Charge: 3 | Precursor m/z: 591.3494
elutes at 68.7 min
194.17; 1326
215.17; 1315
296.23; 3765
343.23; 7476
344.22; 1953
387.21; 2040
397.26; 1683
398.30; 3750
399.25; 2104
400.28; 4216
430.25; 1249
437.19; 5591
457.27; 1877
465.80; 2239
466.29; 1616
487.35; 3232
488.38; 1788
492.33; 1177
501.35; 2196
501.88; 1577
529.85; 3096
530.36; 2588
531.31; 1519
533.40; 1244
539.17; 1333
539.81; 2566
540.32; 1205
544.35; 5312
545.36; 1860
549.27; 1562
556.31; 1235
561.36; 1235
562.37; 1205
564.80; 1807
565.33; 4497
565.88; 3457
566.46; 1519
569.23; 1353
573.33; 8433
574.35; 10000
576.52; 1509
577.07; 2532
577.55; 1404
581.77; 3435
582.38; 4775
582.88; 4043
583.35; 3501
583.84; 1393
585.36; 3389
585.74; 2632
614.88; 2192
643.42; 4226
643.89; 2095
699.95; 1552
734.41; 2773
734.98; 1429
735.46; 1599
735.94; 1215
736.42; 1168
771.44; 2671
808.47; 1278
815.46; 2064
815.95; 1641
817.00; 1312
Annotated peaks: b5(2+) at 430.25, y10(2+) at 457.27, b6(2+) at 465.80, y4 at 487.35, b7(2+) at 501.35, b8(2+) at 529.85, y5 at 544.35, y5 13C at 545.36, b9(2+) at 565.33, prec-18(3+) at 585.36, b10(2+) at 614.88, y6 at 643.42, b12(2+) at 699.95, y8 at 771.44
Top candidate: [iTRAQ8plex]-TRPTVAAGAVGLAQR
Posterior probability: 0.99
Calculated mass: 1771.0371 Da
Mass error: -6.1 ppm
Share of listed intensity explained: 24%
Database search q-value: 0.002
Measured neutral mass: 1771.026 Da
Order not fixed by the main ion series: T1-V5, A13-R15

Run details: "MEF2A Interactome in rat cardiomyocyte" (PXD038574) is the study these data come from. Species sampled: Rattus norvegicus. Sample details: strain: Sprague Dawley; material: primary neonatal cardiomyocytes; treatment: anti-Flag immunoprecipitation; medium: DMEM/F12 with 10% fetal bovine serum; mixed conditions: 3 Flag-MEF2A transfected and 3 non-transfected control IPs. Digestion protease: trypsin. Mass spectrometer: Orbitrap Fusion. Fragmentation method: CID. Fragment tolerance: 0.5 m/z.